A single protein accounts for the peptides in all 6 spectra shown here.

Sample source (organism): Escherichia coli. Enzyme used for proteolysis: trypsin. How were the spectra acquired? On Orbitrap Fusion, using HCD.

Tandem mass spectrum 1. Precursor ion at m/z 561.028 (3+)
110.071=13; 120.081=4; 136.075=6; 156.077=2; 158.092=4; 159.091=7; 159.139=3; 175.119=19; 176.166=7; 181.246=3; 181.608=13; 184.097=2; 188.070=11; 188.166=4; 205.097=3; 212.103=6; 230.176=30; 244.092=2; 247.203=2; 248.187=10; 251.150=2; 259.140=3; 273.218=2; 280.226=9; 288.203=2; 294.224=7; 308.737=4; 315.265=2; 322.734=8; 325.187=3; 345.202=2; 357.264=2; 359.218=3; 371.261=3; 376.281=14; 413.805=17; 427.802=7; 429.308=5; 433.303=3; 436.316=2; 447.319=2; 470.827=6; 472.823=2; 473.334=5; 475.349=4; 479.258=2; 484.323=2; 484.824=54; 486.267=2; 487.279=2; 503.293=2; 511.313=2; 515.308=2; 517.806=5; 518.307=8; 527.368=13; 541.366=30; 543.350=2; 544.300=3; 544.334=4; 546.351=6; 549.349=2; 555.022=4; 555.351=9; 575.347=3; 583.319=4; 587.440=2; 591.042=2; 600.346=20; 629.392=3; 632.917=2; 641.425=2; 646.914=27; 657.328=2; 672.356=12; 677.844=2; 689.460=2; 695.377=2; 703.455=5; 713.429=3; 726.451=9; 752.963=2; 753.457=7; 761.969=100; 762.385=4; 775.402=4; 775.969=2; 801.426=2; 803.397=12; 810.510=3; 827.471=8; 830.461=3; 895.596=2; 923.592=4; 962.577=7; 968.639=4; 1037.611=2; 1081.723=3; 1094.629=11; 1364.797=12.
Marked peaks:
175.119 y(1)+
503.293 y(4)+
600.346 y(5)+
713.429 y(6)+
827.471 y(7)+
1037.611 y(9)+
1094.629 y(10)+
587.440 b(1)+
294.224 b(1)++
322.734 b(2)++
371.261 b(3)++
427.802 b(4)++
968.639 b(5)+
484.824 b(5)++
1081.723 b(6)+
541.366 b(6)++
646.914 b(8)++
703.455 b(9)++
158.092 y(1)-NH3+
259.140 y(2)-NH3+
486.267 y(4)-NH3+
583.319 y(5)-NH3+
555.022 prec-H2O+++
555.351 prec-NH3+++
325.187 int PLN
Possible peptides:
1) (tmt)-K(tmt)GPLNLPNLTR - very strong

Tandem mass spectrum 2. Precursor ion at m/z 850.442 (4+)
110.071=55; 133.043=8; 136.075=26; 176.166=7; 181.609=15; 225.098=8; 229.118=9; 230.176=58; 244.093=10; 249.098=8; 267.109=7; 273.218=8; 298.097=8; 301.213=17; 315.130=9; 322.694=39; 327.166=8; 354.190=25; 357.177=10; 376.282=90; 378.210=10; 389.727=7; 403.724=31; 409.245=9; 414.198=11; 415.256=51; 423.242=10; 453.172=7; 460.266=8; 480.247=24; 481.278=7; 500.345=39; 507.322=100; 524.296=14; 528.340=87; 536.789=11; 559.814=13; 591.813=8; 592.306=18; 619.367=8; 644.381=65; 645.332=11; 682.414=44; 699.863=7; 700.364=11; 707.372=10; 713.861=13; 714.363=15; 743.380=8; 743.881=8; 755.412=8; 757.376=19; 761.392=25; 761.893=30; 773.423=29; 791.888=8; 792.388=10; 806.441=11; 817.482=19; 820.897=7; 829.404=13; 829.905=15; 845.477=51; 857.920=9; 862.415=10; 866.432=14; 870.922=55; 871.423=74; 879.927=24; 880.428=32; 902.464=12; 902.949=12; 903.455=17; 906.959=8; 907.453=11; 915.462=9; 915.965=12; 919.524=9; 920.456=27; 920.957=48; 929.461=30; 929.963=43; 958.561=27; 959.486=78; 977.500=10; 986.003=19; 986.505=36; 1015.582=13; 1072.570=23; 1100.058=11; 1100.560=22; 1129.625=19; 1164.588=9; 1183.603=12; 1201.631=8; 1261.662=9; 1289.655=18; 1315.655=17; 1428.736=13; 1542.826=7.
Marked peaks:
376.282 y(1)+
507.322 y(2)+
644.381 y(3)+
322.694 y(3)++
773.423 y(4)+
902.464 y(5)+
959.486 y(6)+
480.247 y(6)++
1072.570 y(7)+
536.789 y(7)++
1315.655 y(9)+
1428.736 y(10)+
415.256 b(2)+
528.340 b(3)+
682.414 b(5)+
845.477 b(6)+
958.561 b(7)+
1015.582 b(8)+
1129.625 b(9)+
1289.655 b(10)+
713.861 b(11)++
757.376 b(12)++
829.404 b(14)++
879.927 b(15)++
929.461 b(16)++
986.003 b(17)++
1100.058 b(19)++
755.412 y(4)-H2O+
378.210 y(4)-H2O++
1183.603 y(8)-NH3+
591.813 y(8)-H2O++
592.306 y(8)-NH3++
791.888 b(13)-H2O++
792.388 b(13)-NH3++
820.897 b(14)-NH3++
870.922 b(15)-H2O++
871.423 b(15)-NH3++
920.456 b(16)-H2O++
920.957 b(16)-NH3++
977.500 b(17)-NH3++
500.345 a(3)+
817.482 a(6)+
1261.662 a(10)+
225.098 int HS
229.118 int LD
244.093 int DQ
249.098 int EH-H2O
267.109 int EH
298.097 int C(cam)H
357.177 int LDQ
414.198 int DQLG
453.172 int GEEH
110.071 imm. H
133.043 imm. C(cam)
136.075 imm. Y
714.363 b(11)++ isotope
829.905 b(14)++ isotope
880.428 b(15)++ isotope
929.963 b(16)++ isotope
986.505 b(17)++ isotope
1100.560 b(19)++ isotope
Possible peptides:
1) (tmt)-ANLPGYLGNC(cam)HSSGTVILDQLGEEHMK(tmt) - very strong

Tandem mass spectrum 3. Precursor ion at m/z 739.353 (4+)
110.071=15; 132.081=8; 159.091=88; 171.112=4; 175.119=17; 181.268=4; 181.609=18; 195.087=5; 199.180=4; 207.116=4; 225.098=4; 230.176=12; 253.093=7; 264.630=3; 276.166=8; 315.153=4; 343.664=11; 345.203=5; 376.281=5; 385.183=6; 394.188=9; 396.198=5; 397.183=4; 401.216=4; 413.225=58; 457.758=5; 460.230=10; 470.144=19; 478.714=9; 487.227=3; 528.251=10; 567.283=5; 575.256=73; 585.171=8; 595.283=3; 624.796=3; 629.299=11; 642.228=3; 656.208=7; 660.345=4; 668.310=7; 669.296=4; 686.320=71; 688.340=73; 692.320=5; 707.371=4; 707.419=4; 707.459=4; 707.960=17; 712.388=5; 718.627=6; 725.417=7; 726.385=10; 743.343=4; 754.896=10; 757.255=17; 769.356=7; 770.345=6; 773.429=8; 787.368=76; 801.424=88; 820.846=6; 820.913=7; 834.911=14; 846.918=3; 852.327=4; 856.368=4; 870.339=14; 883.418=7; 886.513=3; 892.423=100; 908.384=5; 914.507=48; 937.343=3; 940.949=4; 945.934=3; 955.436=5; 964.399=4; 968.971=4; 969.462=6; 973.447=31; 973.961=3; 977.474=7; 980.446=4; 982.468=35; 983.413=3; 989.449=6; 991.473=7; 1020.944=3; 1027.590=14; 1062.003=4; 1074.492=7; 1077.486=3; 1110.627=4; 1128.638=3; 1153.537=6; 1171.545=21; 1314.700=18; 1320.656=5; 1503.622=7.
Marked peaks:
175.119 y(1)+
276.166 y(2)+
413.225 y(3)+
207.116 y(3)++
528.251 y(4)+
264.630 y(4)++
629.299 y(5)+
315.153 y(5)++
686.320 y(6)+
343.664 y(6)++
787.368 y(7)+
394.188 y(7)++
973.447 y(8)+
487.227 y(8)++
1074.492 y(9)+
1171.545 y(10)+
1503.622 y(13)+
820.846 y(14)++
964.399 y(17)++
1020.944 y(18)++
1077.486 y(19)++
460.230 b(2)+
575.256 b(3)+
688.340 b(4)+
801.424 b(5)+
914.507 b(6)+
1027.590 b(7)+
1128.638 b(8)+
1314.700 b(10)+
726.385 b(11)++
754.896 b(12)++
834.911 b(13)++
892.423 b(14)++
940.949 b(15)++
991.473 b(16)++
396.198 y(3)-NH3+
668.310 y(6)-H2O+
669.296 y(6)-NH3+
769.356 y(7)-H2O+
770.345 y(7)-NH3+
385.183 y(7)-H2O++
955.436 y(8)-H2O+
478.714 y(8)-NH3++
1153.537 y(10)-H2O+
1110.627 b(8)-H2O+
883.418 b(14)-H2O++
982.468 b(16)-H2O++
886.513 a(6)+
195.087 int HG
225.098 int DH-CO
253.093 int DH
470.144 int DHGC(cam)
110.071 imm. H
159.091 imm. W
Possible peptides:
1) (tmt)-DDDILILTADHGC(cam)DPTWTGTDHTR - very strong

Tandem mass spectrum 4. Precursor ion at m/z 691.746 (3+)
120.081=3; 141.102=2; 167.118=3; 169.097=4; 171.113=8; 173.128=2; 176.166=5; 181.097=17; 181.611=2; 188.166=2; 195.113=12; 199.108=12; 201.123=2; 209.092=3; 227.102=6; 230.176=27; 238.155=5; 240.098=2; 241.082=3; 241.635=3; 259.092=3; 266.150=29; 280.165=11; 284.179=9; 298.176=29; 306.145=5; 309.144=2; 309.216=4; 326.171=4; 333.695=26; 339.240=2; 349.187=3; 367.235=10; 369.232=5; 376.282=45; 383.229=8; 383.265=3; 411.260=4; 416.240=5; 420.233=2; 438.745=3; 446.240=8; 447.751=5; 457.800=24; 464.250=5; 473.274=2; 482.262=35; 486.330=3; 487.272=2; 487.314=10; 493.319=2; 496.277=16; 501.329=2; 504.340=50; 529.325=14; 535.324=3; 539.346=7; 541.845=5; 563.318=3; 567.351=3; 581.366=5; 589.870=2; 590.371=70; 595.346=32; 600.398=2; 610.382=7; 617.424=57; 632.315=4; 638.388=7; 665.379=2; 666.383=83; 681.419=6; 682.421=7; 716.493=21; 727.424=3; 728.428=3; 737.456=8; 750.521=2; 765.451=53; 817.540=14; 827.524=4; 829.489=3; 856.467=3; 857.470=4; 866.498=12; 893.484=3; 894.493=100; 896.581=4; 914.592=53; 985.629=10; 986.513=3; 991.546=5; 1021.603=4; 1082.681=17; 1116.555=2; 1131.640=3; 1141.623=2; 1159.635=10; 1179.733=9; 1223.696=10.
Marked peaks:
376.282 y(1)+
504.340 y(2)+
617.424 y(3)+
309.216 y(3)++
716.493 y(4)+
817.540 y(5)+
914.592 y(6)+
457.800 y(6)++
985.629 y(7)+
493.319 y(7)++
1082.681 y(8)+
541.845 y(8)++
1179.733 y(9)+
590.371 y(9)++
367.235 b(1)+
482.262 b(2)+
241.635 b(2)++
595.346 b(3)+
298.176 b(3)++
666.383 b(4)+
333.695 b(4)++
765.451 b(5)+
383.229 b(5)++
894.493 b(6)+
447.751 b(6)++
991.546 b(7)+
496.277 b(7)++
1159.635 b(9)+
486.330 y(2)-H2O+
487.314 y(2)-NH3+
600.398 y(3)-NH3+
896.581 y(6)-H2O+
581.366 y(9)-H2O++
464.250 b(2)-H2O+
438.745 b(6)-H2O++
487.272 b(7)-H2O++
1141.623 b(9)-H2O+
339.240 a(1)+
567.351 a(3)+
638.388 a(4)+
737.456 a(5)+
866.498 a(6)+
1131.640 a(9)+
141.102 int PA-CO
167.118 int PP-CO
169.097 int PA
171.113 int AV
173.128 int TV-CO
181.097 int PT-H2O
195.113 int PP
199.108 int PT
201.123 int TV
209.092 int EP-H2O
227.102 int EP
266.150 int PPA
326.171 int VEP
411.260 int PTVL
Possible peptides:
1) (tmt)-HDLAVEPPAPTVLQK(tmt) - very strong

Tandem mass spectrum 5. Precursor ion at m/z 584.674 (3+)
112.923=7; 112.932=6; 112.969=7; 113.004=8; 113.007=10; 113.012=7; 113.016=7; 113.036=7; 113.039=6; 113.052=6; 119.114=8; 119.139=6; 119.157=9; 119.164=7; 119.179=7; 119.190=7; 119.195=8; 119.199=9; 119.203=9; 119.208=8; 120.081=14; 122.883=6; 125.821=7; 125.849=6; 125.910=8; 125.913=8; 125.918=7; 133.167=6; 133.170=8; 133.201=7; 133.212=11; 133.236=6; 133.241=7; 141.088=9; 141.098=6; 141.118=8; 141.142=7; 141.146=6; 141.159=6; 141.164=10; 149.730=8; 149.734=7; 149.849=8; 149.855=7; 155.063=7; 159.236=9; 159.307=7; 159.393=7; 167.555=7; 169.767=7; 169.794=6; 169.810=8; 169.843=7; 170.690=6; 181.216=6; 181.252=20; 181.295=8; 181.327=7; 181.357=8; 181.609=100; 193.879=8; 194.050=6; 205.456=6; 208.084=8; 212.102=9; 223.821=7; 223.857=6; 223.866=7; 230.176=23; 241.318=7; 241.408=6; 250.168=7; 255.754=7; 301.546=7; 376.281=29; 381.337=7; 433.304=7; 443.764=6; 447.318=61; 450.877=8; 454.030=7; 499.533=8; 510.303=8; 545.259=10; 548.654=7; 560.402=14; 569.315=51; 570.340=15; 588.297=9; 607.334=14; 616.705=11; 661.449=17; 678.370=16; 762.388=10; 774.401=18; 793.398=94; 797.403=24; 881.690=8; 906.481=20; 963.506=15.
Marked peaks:
376.281 y(1)+
447.318 y(2)+
560.402 y(3)+
661.449 y(4)+
607.334 b(3)+
678.370 b(4)+
793.398 b(5)+
906.481 b(6)+
963.506 b(7)+
120.081 imm. F
Possible peptides:
1) (tmt)-ETFADIGQTLAK(tmt) - very strong

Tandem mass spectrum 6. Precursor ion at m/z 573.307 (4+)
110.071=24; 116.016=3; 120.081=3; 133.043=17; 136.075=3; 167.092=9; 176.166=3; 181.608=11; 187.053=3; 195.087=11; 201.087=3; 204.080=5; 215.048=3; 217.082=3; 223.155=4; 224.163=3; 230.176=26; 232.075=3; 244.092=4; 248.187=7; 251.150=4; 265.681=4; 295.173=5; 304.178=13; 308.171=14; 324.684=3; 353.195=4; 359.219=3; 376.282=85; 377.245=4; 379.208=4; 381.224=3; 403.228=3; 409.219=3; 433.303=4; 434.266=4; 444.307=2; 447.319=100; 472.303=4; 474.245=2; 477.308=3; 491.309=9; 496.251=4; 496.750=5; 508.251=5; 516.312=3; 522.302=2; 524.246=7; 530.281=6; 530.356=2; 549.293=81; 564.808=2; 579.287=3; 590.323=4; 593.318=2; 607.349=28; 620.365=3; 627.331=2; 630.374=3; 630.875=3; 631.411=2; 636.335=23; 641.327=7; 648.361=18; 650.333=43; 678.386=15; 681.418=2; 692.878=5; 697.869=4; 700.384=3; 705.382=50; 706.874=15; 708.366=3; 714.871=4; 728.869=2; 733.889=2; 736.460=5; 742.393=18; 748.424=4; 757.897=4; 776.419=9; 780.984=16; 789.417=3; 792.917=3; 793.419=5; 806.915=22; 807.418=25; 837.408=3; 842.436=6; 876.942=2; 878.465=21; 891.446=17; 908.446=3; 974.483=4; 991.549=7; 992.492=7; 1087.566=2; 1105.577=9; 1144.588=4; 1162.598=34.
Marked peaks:
376.282 y(1)+
447.319 y(2)+
224.163 y(2)++
607.349 y(3)+
304.178 y(3)++
678.386 y(4)+
807.418 y(5)+
878.465 y(6)+
991.549 y(7)+
564.808 y(8)++
593.318 y(9)++
700.384 y(11)++
757.897 y(12)++
793.419 y(13)++
377.245 b(1)+
434.266 b(2)+
549.293 b(3)+
648.361 b(4)+
705.382 b(5)+
776.419 b(6)+
891.446 b(7)+
992.492 b(8)+
1105.577 b(9)+
1162.598 b(10)+
650.333 b(11)++
706.874 b(12)++
742.393 b(13)++
806.915 b(14)++
842.436 b(15)++
590.323 y(3)-NH3+
789.417 y(5)-H2O+
974.483 b(8)-H2O+
1087.566 b(9)-H2O+
1144.588 b(10)-H2O+
641.327 b(11)-H2O++
697.869 b(12)-H2O++
620.365 a(4)+
748.424 a(6)+
167.092 int GH-CO
195.087 int GH
201.087 int AE
204.080 int AC(cam)-CO
217.082 int DT
223.155 int HI-CO
232.075 int AC(cam)
244.092 int GAD
251.150 int HI
308.171 int LGH
379.208 int GHIA
409.219 int TLGH
110.071 imm. H
120.081 imm. F
133.043 imm. C(cam)
Possible peptides:
1) (tmt)-FGDVGADTLGHIAEAC(cam)AK(tmt) - very strong

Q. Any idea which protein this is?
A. Phosphopentomutase (deoB, P0A6K8).

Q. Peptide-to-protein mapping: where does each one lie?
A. FGDVGADTLGHIAEACAK (23-40), KGPLNLPNLTR (48-58), ANLPGYLGNCHSSGTVILDQLGEEHMK (136-162), HDLAVEPPAPTVLQK (231-245), DDDILILTADHGCDPTWTGTDHTR (338-361), ETFADIGQTLAK (382-393).

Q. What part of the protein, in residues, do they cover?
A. Coverage = 107/407 residues = 26%.